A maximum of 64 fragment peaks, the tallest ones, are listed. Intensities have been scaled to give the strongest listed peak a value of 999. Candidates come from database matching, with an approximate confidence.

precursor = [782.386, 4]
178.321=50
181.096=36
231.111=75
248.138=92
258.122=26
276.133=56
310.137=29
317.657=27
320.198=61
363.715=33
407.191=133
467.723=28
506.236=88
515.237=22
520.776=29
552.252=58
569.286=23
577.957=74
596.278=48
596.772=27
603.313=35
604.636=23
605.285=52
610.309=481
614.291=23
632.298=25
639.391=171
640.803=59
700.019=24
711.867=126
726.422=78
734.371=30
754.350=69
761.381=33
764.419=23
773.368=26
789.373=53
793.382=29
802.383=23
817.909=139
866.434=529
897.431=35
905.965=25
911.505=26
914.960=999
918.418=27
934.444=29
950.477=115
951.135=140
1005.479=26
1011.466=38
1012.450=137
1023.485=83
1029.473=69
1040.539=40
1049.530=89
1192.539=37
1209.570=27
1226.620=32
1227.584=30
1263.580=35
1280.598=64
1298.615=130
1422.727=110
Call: QFPAAHVYDPTAPPPDPVADENASPAARPK (prob. 90%)
PTMs: none; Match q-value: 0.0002; Protein match: Condensin complex subunit 2 (FGENESH: predicted gene_15.215, A0A0K3CQ07); Protein's organism: Rhodotorula toruloides; Neutral mass: 3125.515 Da
Fragment matches: 639.39 (y6) | 320.20 (y6(2+)) | 726.42 (y7) | 363.72 (y7(2+)) | 911.51 (y9) | 1040.54 (y10) | 520.78 (y10(2+)) | 1226.62 (y12) | 1422.73 (y14) | 711.87 (y14(2+)) | 817.91 (y16(2+)) | 866.43 (y17(2+)) | 577.96 (y17(3+)) | 914.96 (y18(2+)) | 610.31 (y18(3+)) | 950.48 (y19(2+)) | 1049.53 (y21(2+)) | 700.02 (y21(3+)) | 951.14 (y28(3+)) | 276.13 (b2) | 1029.47 (b9) | 515.24 (b9(2+)) | 1227.58 (b11) | 614.29 (b11(2+)) | 1298.62 (b12) | 569.29 (y11-H2O(2+)) | 905.97 (y18-H2O(2+)) | 258.12 (b2-H2O) | 317.66 (b6-H2O(2+)) | 897.43 (b8-NH3) | 1011.47 (b9-H2O) | 1012.45 (b9-NH3) | 506.24 (b9-H2O(2+)) | 1209.57 (b11-H2O) | 605.29 (b11-H2O(2+)) | 1280.60 (b12-H2O) | 640.80 (b12-H2O(2+)) | 1192.54 (b23-NH3(2+)) | 248.14 (a2) | 310.14 (int PPD) | 407.19 (int PPPD) | 603.31 (int PPPDPV)

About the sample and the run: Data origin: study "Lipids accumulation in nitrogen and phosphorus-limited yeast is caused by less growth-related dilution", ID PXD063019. Species in the dataset: Yarrowia lipolytica and Rhodotorula toruloides. Conditions of this sample: strain: IFO0880; material: cells; method: label-free data-dependent acquisition, Orbitrap Fusion Lumos. For digestion, trypsin was used. Fragmented using HCD.